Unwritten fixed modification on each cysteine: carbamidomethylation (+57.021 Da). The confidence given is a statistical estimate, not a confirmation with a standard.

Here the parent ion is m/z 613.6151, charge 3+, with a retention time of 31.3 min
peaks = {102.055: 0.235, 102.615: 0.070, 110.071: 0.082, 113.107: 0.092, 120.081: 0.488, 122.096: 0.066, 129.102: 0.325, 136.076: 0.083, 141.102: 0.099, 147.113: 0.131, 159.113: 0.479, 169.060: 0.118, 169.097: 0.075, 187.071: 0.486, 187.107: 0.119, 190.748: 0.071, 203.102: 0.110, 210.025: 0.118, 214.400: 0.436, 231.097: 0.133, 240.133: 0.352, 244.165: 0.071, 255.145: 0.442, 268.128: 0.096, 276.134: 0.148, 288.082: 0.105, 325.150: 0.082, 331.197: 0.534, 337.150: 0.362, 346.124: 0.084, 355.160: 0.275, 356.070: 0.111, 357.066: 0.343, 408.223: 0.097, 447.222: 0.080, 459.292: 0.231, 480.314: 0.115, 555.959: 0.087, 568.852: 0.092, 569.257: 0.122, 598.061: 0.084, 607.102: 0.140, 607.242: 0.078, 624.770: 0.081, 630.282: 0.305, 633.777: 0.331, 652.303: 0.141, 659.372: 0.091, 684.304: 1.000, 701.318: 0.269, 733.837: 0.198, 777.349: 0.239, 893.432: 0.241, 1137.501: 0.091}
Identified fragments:
ion	m/z
a1	102.055
y1-H2O	129.102
y1	147.113
int(VS-CO)	159.113
b2-H2O	169.060
int(VS-H2O)	169.097
b2	187.071
int(VS)	187.107
int(TE-CO)	203.102
int(TE)	231.097
b3-H2O	268.128
y3	331.197
int(TED)	346.124
b4-H2O	355.160
y8^2+	447.222
y4	459.292
y10^2+	569.257
y11-H2O^2+	624.770
y11^2+	633.777
y12-CH4SO^2+	652.303
y6	659.372
y12^2+	684.304
y13^2+	733.837
y14^2+	777.349
y8	893.432
y10	1137.501
Putative peptide: EGVSVTEDESM[+15.9949]AEKPSK (99%)
Modifications: oxidation on M11 | Formula: C74H123N19O33S | Error: -0.9 ppm | Share of listed intensity explained: 55% | Bond coverage: 11 of 16 | Species: Mus musculus | Measured neutral mass: 1837.823 Da | Order not shown by the fragments: E1-G2, D8-E9, S10-M11, A12-E13, P15-S16

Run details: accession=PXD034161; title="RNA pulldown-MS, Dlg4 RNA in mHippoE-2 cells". Organism of origin: Mus musculus. Digestion enzyme: trypsin. The mass spectrometer was Q Exactive HF.